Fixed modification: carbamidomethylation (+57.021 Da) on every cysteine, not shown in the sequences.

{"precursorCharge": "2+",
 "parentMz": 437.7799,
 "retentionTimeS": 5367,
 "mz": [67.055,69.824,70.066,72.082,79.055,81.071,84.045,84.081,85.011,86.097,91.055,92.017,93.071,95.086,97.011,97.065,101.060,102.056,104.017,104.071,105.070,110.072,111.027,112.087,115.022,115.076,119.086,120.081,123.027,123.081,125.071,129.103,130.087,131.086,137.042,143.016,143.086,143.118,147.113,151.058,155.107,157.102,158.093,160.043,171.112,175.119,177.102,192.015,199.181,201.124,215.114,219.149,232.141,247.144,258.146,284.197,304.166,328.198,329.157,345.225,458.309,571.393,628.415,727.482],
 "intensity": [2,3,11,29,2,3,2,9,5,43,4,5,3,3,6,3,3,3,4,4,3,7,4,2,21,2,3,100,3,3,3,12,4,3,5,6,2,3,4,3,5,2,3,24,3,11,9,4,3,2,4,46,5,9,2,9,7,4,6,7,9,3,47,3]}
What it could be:
1) FVGLIIGR | possible, 50%
2) FVGLILGR | possible, 50%
Measured neutral mass: 873.545 Da
Ions assigned for the first candidate: 72.082 immonium V, 86.097 immonium L/I, 112.087 immonium R-NH3, 120.081 immonium F, 143.118 int(GL-CO), 158.093 y1-NH3, 171.112 int(GL), 175.119 y1, 215.114 y2-NH3, 219.149 a2, 232.141 y2, 247.144 b2, 284.197 int(GLI), 304.166 b3, 328.198 y3-NH3, 345.225 y3, 458.309 y4, 571.393 y5, 628.415 y6, 727.482 y7

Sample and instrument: Enzyme used for proteolysis: trypsin. Instrument: Q Exactive; fragmentation: HCD.